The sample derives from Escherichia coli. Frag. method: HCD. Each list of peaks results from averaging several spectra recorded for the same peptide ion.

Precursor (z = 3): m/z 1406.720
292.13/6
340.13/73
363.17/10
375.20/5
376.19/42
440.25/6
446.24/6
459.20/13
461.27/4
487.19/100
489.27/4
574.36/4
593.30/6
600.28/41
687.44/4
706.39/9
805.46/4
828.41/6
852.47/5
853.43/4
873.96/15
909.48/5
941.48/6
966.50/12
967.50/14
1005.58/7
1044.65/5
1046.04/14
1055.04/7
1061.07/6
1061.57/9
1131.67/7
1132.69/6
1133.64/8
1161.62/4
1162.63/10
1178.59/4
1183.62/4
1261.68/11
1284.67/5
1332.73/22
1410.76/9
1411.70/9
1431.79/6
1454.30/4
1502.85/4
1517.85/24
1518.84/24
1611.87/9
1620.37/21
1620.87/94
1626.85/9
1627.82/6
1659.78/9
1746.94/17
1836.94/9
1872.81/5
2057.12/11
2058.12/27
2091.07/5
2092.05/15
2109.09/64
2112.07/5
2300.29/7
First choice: VEGM[Oxidation]QFDRGYLSPYFINKPETGAVELESPFILLADKK
Posterior probability: 90%
Could also be: none in contention
Formula: C194H297N45O58S
Monoisotopic mass: 4217.1395 Da
Share of listed intensity explained: 13%
Cleavages seen: 8 of 36
Species: Escherichia coli
Ions assigned:
- 461.27: y4
- 574.36: y5
- 687.44: y6
- 1044.65: y9
- 1131.67: y10
- 1132.69: y10 isotope
- 1502.85: y13
- 1611.87: y29-NH3^2+
- 1620.37: y29^2+
- 1746.94: y31-H2O^2+
- 2057.12: y19
- 2058.12: y19 isotope